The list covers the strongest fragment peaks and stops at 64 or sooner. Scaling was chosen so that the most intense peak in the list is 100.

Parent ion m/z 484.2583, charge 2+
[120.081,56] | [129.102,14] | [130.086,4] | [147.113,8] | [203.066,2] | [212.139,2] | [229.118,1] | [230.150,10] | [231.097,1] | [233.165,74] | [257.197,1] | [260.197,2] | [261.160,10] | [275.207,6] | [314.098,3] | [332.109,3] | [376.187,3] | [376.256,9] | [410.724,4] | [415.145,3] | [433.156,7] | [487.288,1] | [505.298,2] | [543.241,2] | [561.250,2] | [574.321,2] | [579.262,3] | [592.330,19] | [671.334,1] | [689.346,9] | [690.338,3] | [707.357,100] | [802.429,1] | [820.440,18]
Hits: {"FIDSETKK": "high, 99%"}
Matched intensity: 96%
Cleavages seen: 7 of 7
Taxon: Homo sapiens
Precursor neutral mass: 966.502 Da
Order not fixed by the main ion series: none
Assignments:
120.081	immonium F
129.102	y_1-H2O
130.086	y_1-NH3
147.113	y_1
203.066	int DS
212.139	int TK-H2O
229.118	int ID
230.150	int TK
231.097	int ET
233.165	a_2
257.197	y_2-H2O
261.160	b_2
275.207	y_2
314.098	int DSE-H2O
332.109	int DSE
376.187	b_3
376.256	y_3
410.724	y_7²⁺
433.156	int DSET
487.288	y_4-H2O
505.298	y_4
574.321	y_5-H2O
592.330	y_5
689.346	y_6-H2O
707.357	y_6
802.429	y_7-H2O
820.440	y_7

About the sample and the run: organism=Homo sapiens. Note that fragmentation was by HCD.